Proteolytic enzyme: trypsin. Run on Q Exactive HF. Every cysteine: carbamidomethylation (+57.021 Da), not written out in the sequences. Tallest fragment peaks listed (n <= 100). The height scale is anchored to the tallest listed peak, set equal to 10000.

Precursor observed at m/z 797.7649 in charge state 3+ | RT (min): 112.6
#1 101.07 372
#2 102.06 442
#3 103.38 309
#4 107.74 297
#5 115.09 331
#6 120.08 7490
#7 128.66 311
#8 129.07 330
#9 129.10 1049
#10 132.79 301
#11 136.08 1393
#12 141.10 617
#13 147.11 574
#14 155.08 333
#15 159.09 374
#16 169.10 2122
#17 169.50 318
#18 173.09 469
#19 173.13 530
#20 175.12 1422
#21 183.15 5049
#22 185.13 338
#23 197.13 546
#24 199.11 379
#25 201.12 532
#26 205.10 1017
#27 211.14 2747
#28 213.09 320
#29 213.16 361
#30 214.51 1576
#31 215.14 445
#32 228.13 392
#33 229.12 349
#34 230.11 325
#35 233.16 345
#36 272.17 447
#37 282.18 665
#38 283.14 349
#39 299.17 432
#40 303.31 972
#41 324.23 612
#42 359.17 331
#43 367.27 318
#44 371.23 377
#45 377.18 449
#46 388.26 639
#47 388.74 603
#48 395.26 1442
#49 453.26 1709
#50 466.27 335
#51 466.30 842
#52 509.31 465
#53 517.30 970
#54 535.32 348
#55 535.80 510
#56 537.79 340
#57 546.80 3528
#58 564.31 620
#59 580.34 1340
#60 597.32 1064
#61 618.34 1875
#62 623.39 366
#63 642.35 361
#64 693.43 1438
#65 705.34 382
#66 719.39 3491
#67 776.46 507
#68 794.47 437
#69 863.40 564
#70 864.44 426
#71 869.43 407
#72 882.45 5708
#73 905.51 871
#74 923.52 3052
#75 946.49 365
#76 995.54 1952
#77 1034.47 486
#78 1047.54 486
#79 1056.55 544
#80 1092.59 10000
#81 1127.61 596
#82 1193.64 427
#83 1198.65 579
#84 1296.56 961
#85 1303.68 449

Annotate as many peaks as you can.
y1+ +K (147.11), y3+ +QL (388.26), y4+ +E (517.30), y5+ +T (618.34), y6+ +T (719.39), y7+ +Y (882.45), y8+ +L (995.54), y9+ +P (1092.59), y9++ (546.80), y10+ +T (1193.64), y10++ (597.32), b2+ +AP (169.10), b3+ +I (282.18), b4+ +L (395.26), b5+ +A (466.30), b6+ +N (580.34), b7+ +I (693.43), b8+ +T (794.47), b9+ +E (923.52), b11+ +FG (1127.61), b12+ +A (1198.65), y1-H2O+ (129.10), y3-NH3+ (371.23), y7-H2O+ (864.44), y9-H2O++ (537.79), y12-H2O+ (1303.68), b8-H2O+ (776.46), b9-H2O+ (905.51), a2+ (141.10), a4+ (367.27), int GA (129.07), int AT-H2O (155.08), int AT (173.09), int PI-CO (183.15), int LA (185.13), int IT-H2O (197.13), int TP (199.11), int FG (205.10), int PI (211.14), int IT (215.14), int NI (228.13), int GAT (230.11), int LAN (299.17), int PIL (324.23), int FGAT (377.18), int PILAN (509.31), int PLYTTE (705.34), immonium Q (101.07), immonium E (102.06), immonium F (120.08), immonium Y (136.08)

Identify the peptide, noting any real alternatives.
APILANITEFGATPLYTTEQLK
Estimated probability: 99%

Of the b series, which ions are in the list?
b2, b3, b4, b5, b6, b7, b8, b9, b11 and b12.

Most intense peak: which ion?
The peak at m/z 1092.59 is the ion y9+, which here means the last 9 residues (PLYTTEQLK), charge 1+.

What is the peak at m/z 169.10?
It is b2+ at m/z 169.10: the first 2 residues (AP), charge 1+.

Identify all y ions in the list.
y1, y3, y4, y5, y6, y7, y8, y9 and y10.